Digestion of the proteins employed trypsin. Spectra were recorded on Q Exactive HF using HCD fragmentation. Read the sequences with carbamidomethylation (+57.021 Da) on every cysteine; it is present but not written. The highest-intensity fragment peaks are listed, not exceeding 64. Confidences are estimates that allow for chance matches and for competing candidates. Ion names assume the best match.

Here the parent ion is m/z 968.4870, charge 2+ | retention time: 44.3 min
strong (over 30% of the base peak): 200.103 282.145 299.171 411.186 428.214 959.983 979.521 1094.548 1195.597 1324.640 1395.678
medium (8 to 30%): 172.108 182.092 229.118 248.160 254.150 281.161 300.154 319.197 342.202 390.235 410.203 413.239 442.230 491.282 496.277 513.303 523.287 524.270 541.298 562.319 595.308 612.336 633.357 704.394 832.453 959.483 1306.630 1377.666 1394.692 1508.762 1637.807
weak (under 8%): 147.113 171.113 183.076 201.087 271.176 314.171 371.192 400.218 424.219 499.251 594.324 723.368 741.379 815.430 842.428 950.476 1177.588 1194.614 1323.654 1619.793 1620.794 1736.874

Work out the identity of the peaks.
{"147.113": "y1", "171.113": "internal AV", "172.108": "a2", "182.092": "b2-H2O", "183.076": "b2-NH3", "200.103": "b2", "201.087": "internal AE", "229.118": "internal VE", "248.160": "y2", "271.176": "a3", "281.161": "b3-H2O", "282.145": "b3-NH3", "299.171": "b3", "300.154": "internal AVE", "314.171": "internal EIA", "319.197": "y3", "342.202": "internal VEI", "390.235": "y4", "400.218": "a4", "410.203": "b4-H2O", "411.186": "b4-NH3", "413.239": "internal AVEI", "428.214": "b4", "491.282": "y5", "513.303": "a5", "523.287": "b5-H2O", "524.270": "b5-NH3", "541.298": "b5", "562.319": "y6", "594.324": "b6-H2O", "595.308": "b6-NH3", "612.336": "b6", "633.357": "y7", "704.394": "y8", "723.368": "b7-H2O", "741.379": "b7", "815.430": "y9-NH3", "832.453": "y9", "842.428": "b8", "959.483": "precursor-H2O++", "959.983": "precursor-H2O++ 13C", "979.521": "y10", "1094.548": "y11", "1177.588": "y12-H2O", "1195.597": "y12", "1306.630": "y13-H2O", "1324.640": "y13", "1377.666": "y14-H2O", "1395.678": "y14", "1508.762": "y15", "1619.793": "y16-H2O", "1620.794": "y16-H2O 13C", "1637.807": "y16", "1736.874": "y17"}

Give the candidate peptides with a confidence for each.
QAVEIAETN[Deamidated]FQAAATAATK, near certain

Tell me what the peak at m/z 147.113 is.
The signal at m/z 147.113 corresponds to y1, namely the last residue (K), charge 1+.

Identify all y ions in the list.
y1, y2, y3, y4, y5, y6, y7, y8, y9, y10, y11, y12, y13, y14, y15, y16 and y17.

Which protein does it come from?
Phasin (phaP1, Q0KBV4), residues 154 to 172.